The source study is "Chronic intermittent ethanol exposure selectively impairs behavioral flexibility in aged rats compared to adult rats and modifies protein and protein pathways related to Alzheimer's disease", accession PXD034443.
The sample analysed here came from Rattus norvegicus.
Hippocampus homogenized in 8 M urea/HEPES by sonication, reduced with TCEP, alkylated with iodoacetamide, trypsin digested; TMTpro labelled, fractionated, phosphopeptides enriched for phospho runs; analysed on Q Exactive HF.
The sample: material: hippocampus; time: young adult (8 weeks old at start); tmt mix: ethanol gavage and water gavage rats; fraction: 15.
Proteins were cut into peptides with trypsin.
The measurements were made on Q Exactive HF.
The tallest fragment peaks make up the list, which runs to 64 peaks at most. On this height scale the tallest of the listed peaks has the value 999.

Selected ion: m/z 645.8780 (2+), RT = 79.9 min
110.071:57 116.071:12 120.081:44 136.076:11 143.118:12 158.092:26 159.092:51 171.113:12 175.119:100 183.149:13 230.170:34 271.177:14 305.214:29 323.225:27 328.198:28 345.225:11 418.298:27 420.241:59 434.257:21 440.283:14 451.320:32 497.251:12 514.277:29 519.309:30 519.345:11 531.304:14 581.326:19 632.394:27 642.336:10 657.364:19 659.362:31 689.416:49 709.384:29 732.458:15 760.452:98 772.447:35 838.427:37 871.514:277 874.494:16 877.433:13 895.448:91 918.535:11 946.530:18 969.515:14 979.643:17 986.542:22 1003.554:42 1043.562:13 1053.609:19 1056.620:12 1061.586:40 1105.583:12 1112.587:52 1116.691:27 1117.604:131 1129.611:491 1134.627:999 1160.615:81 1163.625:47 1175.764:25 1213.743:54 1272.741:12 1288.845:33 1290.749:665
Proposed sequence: (+304.21)-DVLGAWGLR (99%)
Calculated mass: 1289.7417 Da; Mass error: -0.2 ppm; Explained intensity: 39%; Backbone bonds with an ion: 8 of 8; Protein: Dendrin (Ddn, P50617); Protein's organism: Rattus norvegicus; Order taken from the database: none
Peak assignments: 158.09 y1-NH3 | 159.09 imm(W) | 175.12 y1 | 271.18 y2-NH3 | 305.21 cleaved tag | 328.20 y3-NH3 | 345.23 y3 | 420.24 b1 | 514.28 y4-NH3 | 519.31 b2 | 531.30 y4 | 632.39 b3 | 642.34 y6-NH3 | 659.36 y6 | 689.42 b4 | 732.46 a5 | 760.45 b5 | 772.45 y7 | 871.51 y8 | 918.54 a6 | 946.53 b6 | 1003.55 b7 | 1290.75 precursor